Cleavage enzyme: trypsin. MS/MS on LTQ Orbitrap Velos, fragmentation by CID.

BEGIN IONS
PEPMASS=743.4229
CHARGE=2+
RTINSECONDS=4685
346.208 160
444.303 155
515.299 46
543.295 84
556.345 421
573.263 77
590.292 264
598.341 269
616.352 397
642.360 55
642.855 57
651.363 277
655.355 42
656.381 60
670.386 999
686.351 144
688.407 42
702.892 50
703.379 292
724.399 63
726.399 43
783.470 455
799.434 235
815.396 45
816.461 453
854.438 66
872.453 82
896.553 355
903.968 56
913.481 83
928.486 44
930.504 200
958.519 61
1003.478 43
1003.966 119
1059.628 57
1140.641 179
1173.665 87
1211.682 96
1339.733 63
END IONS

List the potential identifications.
AIQNYILNPLAQK - 99%

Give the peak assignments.
346.208 [y3]; 556.345 [y5]; 573.263 [b5-NH3]; 590.292 [b5]; 642.855 [y11-NH3²⁺]; 651.363 [y11²⁺]; 670.386 [y6]; 686.351 [b6-NH3]; 703.379 [b6]; 783.470 [y7]; 799.434 [b7-NH3]; 816.461 [b7]; 896.553 [y8]; 913.481 [b8-NH3]; 930.504 [b8]; 1059.628 [y9]; 1140.641 [b10]; 1173.665 [y10]; 1211.682 [b11]; 1339.733 [b12]

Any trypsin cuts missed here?
None were missed.

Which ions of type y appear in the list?
y3, y5, y6, y7, y8, y9, y10 and y11.